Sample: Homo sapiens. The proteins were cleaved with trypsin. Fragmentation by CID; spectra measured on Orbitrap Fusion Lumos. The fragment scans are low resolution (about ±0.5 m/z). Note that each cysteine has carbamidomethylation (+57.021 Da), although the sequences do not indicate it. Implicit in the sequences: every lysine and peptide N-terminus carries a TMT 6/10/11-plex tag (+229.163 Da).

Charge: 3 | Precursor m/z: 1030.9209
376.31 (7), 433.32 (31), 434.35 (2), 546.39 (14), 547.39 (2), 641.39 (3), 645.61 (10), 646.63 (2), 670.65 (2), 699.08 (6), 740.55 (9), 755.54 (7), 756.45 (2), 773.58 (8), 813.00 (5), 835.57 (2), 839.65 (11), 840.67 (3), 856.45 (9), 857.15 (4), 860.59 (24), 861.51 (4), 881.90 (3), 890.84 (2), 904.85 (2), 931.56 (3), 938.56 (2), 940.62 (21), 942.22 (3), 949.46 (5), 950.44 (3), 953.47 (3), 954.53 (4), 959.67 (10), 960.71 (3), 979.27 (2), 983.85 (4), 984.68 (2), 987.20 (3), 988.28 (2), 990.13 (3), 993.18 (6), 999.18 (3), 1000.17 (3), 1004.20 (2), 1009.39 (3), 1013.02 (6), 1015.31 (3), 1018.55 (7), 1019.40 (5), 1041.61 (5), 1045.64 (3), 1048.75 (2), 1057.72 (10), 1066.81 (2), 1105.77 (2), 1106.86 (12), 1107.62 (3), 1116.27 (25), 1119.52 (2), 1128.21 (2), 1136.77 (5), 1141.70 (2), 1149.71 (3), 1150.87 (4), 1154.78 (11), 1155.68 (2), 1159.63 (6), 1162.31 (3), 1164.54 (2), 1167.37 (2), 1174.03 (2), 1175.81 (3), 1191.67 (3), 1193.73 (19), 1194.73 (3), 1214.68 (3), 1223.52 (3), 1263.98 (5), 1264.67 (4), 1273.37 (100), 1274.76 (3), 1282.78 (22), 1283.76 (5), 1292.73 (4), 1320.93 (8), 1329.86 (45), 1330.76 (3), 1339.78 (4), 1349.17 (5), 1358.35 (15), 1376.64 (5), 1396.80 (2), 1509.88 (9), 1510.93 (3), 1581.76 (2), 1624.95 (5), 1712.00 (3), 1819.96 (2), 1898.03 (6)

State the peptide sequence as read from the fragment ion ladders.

The uncharged mass of the precursor at m/z 1030.9209 (3+) is 3089.741 Da.

y-ion series, C-terminus onward, starting at 19.018 (water plus a proton):
y1 376.31: +357.29 = K(+229.16)
y2 433.32: +57.01 = G
y3 546.39: +113.07 = L/I
y4 645.61: +99.22 = V
y5 773.58: +127.97 = Q
y6 860.59: +87.01 = S
y7 959.67: +99.08 = V
y8 1106.86: +147.19 = F
y9 1193.73: +86.87 = S
y10 1292.73: +99.00 = V
Beyond the last y ion, up to the whole peptide (MH+): 1798.02 = a gap that this step does not resolve

b ladder as read from the N-terminus, with a proton (1.007) as the base:
b? 641.39: +640.38 = a gap that this step does not resolve
b? 740.55: +99.16 = V
b? 839.65: +99.10 = V
b? 954.53: +114.88 = D
b? 1041.61: +87.08 = S
b? 1154.78: +113.17 = L/I
b? 1282.78: +128.00 = Q
b? 1339.78: +57.00 = G
b? 1396.80: +57.02 = G
b? 1509.88: +113.08 = L/I
b? 1624.95: +115.07 = D
b? 1712.00: +87.05 = S
b? 1898.03: +186.03 = a gap, perhaps W, or A + D, or E + G, or S + V

From b 1712.00, y 1292.73 and the neutral mass: 87.03 = S

What the steps support is (640.38 Da)VVDSLQGGLDSSVSFVSQVLGK; they leave the rest open. L stands for leucine or isoleucine, which have the same mass.

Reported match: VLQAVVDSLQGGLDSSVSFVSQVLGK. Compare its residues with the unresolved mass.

640.38 = (+229.16)-VLQA (calculated 640.411)
The whole peptide comes to 3089.738 Da, against 3089.741 measured.

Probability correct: 0.99
Labelled peaks:
y1 376.31
y2 433.32
y2 isotope 434.35
y3 546.39
y3 isotope 547.39
b4 641.39
y4 645.61
y4 isotope 646.63
b5 740.55
y5 773.58
b14++ 813.00
b6 839.65
b6 isotope 840.67
b15++ 856.45
y6 860.59
y6 isotope 861.51
b17-H2O++ 940.62
b7 954.53
y7 959.67
y7 isotope 960.71
b18++ 993.18
b8 1041.61
b19-H2O++ 1057.72
b19++ 1066.81
y8 1106.86
b20++ 1116.27
b9-H2O 1136.77
b9 1154.78
b9 isotope 1155.68
b21++ 1159.63
y9-H2O 1175.81
y9 1193.73
y9 isotope 1194.73
b23++ 1273.37
b10 1282.78
b10 isotope 1283.76
y10 1292.73
b24-H2O++ 1320.93
b24++ 1329.86
b11 1339.78
b25++ 1358.35
b12 1396.80
b13 1509.88
b13 isotope 1510.93
b14 1624.95
b15 1712.00
b17 1898.03